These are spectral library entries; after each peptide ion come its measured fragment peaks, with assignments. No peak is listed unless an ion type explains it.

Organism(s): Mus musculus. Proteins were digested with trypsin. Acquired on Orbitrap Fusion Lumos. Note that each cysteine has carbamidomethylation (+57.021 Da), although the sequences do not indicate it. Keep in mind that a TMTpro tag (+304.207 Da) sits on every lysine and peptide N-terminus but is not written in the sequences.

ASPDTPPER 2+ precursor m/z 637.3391
112.087; 2 immonium R-NH3
158.092; 3 y1-NH3
171.112; 4 TP-CO internal
175.119; 30 y1
199.107; 4 TP internal
213.086; 2 PD internal
227.102; 4 PE internal
305.214; 10 whole tag
324.155; 4 PPE internal
348.256; 5 a1
376.251; 15 b1
384.187; 11 y3-NH3
401.213; 5 y3
435.288; 2 a2
463.282; 15 b2
481.239; 30 y4-NH3
498.266; 35 y4
581.303; 5 y5-H2O
582.287; 4 y5-NH3
599.313; 100 y5
675.361; 29 b4
748.414; 2 a5
758.397; 5 b5-H2O
776.408; 10 b5
811.391; 5 y7
898.422; 4 y8
How sure: 99%

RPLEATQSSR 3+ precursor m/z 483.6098
112.087; 13 immonium R-NH3
157.108; 5 y1-H2O
158.092; 23 y1-NH3
175.119; 48 y1
183.149; 12 PL-CO internal
211.144; 7 PL internal
230.113; 4 TQ internal
231.161; 5 b1²⁺
245.124; 12 y2-NH3
262.150; 10 y2
305.214; 11 whole tag
332.156; 6 y3-NH3
340.186; 10 PLE internal
349.182; 9 y3
400.750; 4 b4²⁺
411.223; 5 PLEA internal
477.241; 8 y4
477.787; 6 b6-H2O²⁺
486.793; 5 b6²⁺
541.341; 13 b2-NH3
578.288; 16 y5
649.325; 35 y6
654.425; 9 b3-NH3
760.356; 7 y7-H2O
778.367; 26 y7
871.531; 5 b5
891.451; 13 y8
970.493; 10 y9-H2O
971.482; 5 y9-NH3
988.503; 100 y9
1072.639; 6 a7
1100.637; 9 b7
1448.812; 27 precursor
How sure: 99%

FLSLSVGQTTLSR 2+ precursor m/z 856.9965
112.087; 13 immonium R-NH3
120.080; 75 immonium F
158.092; 18 y1-NH3
175.118; 92 y1
245.124; 14 y2-NH3
305.214; 100 whole tag
424.287; 48 a1
452.282; 74 b1
476.281; 21 y4
565.365; 43 b2
577.331; 12 y5
652.398; 40 b3
762.409; 30 y7
765.483; 12 b4
834.502; 24 b5-H2O
852.512; 34 b5
861.477; 17 y8
948.508; 26 y9
1061.588; 23 y10
1130.604; 13 y11-H2O
1148.622; 37 y11
1261.707; 55 y12
How sure: 99%